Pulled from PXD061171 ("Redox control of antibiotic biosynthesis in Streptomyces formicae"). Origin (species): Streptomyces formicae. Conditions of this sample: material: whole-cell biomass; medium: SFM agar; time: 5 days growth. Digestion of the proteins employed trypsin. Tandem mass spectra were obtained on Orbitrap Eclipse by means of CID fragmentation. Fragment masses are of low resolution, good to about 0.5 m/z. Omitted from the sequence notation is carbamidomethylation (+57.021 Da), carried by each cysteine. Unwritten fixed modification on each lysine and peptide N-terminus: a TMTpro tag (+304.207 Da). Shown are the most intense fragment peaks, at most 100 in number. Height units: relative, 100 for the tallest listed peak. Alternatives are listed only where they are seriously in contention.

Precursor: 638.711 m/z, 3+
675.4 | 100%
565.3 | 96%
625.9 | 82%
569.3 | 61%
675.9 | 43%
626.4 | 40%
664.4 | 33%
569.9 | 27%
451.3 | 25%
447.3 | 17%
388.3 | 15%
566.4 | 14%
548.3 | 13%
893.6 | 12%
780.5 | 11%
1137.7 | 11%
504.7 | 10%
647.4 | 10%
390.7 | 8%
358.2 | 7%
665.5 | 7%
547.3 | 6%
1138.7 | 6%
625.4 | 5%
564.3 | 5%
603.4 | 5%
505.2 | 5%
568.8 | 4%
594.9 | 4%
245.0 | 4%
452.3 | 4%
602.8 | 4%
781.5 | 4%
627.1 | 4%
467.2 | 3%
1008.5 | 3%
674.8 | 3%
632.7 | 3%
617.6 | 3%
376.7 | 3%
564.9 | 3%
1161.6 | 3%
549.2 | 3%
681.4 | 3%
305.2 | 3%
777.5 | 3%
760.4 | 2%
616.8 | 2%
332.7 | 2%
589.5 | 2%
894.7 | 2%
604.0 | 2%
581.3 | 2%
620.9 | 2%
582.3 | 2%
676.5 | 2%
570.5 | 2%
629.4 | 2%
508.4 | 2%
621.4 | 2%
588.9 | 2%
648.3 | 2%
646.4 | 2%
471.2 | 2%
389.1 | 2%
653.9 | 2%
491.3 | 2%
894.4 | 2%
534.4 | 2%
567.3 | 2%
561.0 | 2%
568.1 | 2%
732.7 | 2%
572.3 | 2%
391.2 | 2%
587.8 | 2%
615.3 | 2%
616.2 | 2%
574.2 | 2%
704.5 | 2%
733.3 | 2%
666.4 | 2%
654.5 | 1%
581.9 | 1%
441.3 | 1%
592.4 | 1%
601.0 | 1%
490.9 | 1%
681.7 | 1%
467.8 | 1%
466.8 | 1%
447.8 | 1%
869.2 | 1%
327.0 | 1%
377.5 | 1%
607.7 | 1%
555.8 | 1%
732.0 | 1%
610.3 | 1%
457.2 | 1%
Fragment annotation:
y1: 451.3
y2: 565.3
y3: 664.4
y3(2+): 332.7
y4: 777.5
b3: 681.4
b4: 780.5
b4(2+): 390.7
b5: 893.6
b5(2+): 447.3
b6: 1008.5
b6(2+): 504.7
b7: 1137.7
b7(2+): 569.3
b8(2+): 625.9
b9(2+): 675.4
y2-17: 548.3
y3-17: 647.4
y1+i: 452.3
y2-17+i: 549.2
y2+i: 566.4
y3-17+i: 648.3
y3+i: 665.5
b4+i: 781.5
b7+i: 1138.7
Peptide matches:
#1 TQFVLDELVNK, 99%
Modifications: only the fixed ones
Explained intensity: 65%
Taxon: Streptomyces formicae